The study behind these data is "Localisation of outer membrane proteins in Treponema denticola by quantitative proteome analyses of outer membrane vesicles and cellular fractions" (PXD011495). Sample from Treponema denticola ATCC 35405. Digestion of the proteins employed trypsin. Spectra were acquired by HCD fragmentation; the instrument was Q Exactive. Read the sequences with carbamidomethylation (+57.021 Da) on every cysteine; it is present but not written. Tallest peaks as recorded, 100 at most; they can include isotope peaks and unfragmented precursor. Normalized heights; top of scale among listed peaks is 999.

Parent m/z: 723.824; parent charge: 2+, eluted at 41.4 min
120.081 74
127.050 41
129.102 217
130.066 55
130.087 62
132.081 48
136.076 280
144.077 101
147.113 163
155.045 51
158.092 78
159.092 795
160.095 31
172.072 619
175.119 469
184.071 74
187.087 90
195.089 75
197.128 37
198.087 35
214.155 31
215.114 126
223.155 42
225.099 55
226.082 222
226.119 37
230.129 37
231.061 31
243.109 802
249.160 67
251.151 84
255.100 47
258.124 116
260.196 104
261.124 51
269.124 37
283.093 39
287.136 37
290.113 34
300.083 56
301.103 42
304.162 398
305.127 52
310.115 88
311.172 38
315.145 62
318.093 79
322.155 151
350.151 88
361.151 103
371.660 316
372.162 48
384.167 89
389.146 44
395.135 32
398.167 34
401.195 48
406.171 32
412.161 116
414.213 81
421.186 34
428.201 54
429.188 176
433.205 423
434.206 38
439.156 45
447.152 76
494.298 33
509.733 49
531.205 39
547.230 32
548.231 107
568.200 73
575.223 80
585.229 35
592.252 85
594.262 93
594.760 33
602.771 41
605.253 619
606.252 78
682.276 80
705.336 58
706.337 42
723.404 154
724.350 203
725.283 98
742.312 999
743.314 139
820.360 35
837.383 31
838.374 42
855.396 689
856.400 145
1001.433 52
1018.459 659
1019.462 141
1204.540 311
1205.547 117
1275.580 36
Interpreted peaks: 175.119 (y1 +R) | 304.162 (y2 +E) | 433.205 (y3 +E) | 548.231 (y4 +D) | 605.253 (y5 +G) | 742.312 (y6 +H) | 371.660 (y6^2+) | 855.396 (y7 +L) | 428.201 (y7^2+) | 1018.459 (y8 +Y) | 509.733 (y8^2+) | 1204.540 (y9 +W) | 602.771 (y9^2+) | 1275.580 (y10 +A) | 172.072 (b2 +NG) | 243.109 (b3 +A) | 429.188 (b4 +W) | 592.252 (b5 +Y) | 705.336 (b6 +L) | 158.092 (y1-17) | 287.136 (y2-17) | 531.205 (y4-17) | 837.383 (y7-18) | 838.374 (y7-17) | 1001.433 (y8-17) | 594.262 (y9-17^2+) | 155.045 (b2-17) | 225.099 (b3-18) | 226.082 (b3-17) | 412.161 (b4-17) | 575.223 (b5-17) | 144.077 (a2) | 215.114 (a3) | 401.195 (a4) | 195.089 (int(HG)) | 223.155 (int(LH-28)) | 230.129 (int(AW-28)) | 251.151 (int(LH)) | 258.124 (int(AW)) | 310.115 (int(HGD)) | 315.145 (int(GAW)) | 322.155 (int(WY-28)) | 350.151 (int(WY)) | 414.213 (int(YLH)) | 421.186 (int(AWY)) | 439.156 (int(HGDE)) | 136.076 (Y immonium) | 159.092 (W immonium) | 160.095 (W immonium 13C) | 372.162 (y6^2+ 13C) | 434.206 (y3 13C) | 594.760 (y9-17^2+ 13C) | 606.252 (y5 13C) | 706.337 (b6 13C) | 743.314 (y6 13C) | 856.400 (y7 13C) | 1019.462 (y8 13C) | 1205.547 (y9 13C)
Best hit: NGAWYLHGDEER
Confidence: very strong, 99%
Molecular formula: C63H87N19O21 | Intensity explained: 80% | Bond coverage: 10 of 11 | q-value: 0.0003 | Protein match: D-alanine--D-alanine ligase (ddl, Q73JN2) | Organism: Treponema denticola